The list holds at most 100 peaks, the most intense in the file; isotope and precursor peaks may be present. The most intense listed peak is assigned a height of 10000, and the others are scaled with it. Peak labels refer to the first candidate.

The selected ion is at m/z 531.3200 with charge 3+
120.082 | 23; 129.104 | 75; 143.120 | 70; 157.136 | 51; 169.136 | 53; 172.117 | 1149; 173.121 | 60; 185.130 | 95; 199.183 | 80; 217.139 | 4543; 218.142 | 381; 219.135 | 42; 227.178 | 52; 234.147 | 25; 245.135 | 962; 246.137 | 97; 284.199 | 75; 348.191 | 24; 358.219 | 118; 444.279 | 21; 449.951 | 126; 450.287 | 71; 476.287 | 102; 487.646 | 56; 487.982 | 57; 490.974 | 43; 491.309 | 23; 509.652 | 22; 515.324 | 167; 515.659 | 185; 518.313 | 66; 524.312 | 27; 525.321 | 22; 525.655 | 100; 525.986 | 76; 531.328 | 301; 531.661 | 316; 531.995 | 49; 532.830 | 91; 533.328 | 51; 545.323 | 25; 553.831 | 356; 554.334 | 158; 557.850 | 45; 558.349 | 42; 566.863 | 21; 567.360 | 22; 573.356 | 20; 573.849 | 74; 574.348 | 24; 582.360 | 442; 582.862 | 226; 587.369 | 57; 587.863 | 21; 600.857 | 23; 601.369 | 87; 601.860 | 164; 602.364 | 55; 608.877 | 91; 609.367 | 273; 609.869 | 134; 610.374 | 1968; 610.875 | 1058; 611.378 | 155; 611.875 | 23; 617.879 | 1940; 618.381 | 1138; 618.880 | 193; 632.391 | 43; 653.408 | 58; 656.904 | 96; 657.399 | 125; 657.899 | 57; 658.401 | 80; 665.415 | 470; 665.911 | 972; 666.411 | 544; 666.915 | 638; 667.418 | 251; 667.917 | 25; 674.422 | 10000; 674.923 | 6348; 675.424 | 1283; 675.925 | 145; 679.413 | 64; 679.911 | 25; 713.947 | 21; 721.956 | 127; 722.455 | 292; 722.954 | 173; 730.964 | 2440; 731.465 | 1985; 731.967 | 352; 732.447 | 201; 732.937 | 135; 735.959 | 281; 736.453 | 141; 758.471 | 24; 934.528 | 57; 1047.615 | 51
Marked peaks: 234.147 is y2 | 348.191 is y3 | 476.287 is y4 | 632.391 is y5 | 582.360 is y9(2+) | 617.879 is y10(2+) | 674.422 is y11(2+) | 449.951 is y11(3+) | 730.964 is y12(2+) | 487.646 is y12(3+) | 245.135 is b2 | 358.219 is b3 | 129.104 is y1-18 | 934.528 is y7-17 | 1047.615 is y8-17 | 524.312 is y8-17(2+) | 573.356 is y9-18(2+) | 573.849 is y9-17(2+) | 608.877 is y10-18(2+) | 609.367 is y10-17(2+) | 665.415 is y11-18(2+) | 665.911 is y11-17(2+) | 721.956 is y12-18(2+) | 722.455 is y12-17(2+) | 217.139 is a2 | 525.655 is precursor-17(3+) | 531.328 is precursor(3+) | 157.136 is int. LA-28 | 185.130 is int. LA | 199.183 is int. IL-28 | 227.178 is int. IL | 284.199 is int. LAV | 218.142 is a2+i | 246.137 is b2+i | 450.287 is y11(3+)+i | 487.982 is y12(3+)+i | 525.986 is precursor-17(3+)+i | 531.661 is precursor(3+)+i | 531.995 is precursor(3+)+2i | 574.348 is y9-17(2+)+i | 582.862 is y9(2+)+i | 609.869 is y10-17(2+)+i | 618.381 is y10(2+)+i | 618.880 is y10(2+)+2i | 666.411 is y11-17(2+)+i | 666.915 is y11-17(2+)+2i | 667.418 is y11-17(2+)+3i | 674.923 is y11(2+)+i | 675.424 is y11(2+)+2i | 675.925 is y11(2+)+3i | 722.954 is y12-17(2+)+i | 731.465 is y12(2+)+i | 731.967 is y12(2+)+2i
Potential peptides:
  MILAVLYRRKNSK	probable, 90%
Chemical formula: C71H126N22O17S
Theoretical neutral mass: 1590.9392 Da
Precursor mass error: -0.6 ppm
Intensity explained: 83%
Bonds covered: 8 of 12
Species: Homo sapiens
Order taken from the database: V5-R8, S12-K13

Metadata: Sample source (organism): Homo sapiens. For these spectra the fragmentation method was HCD.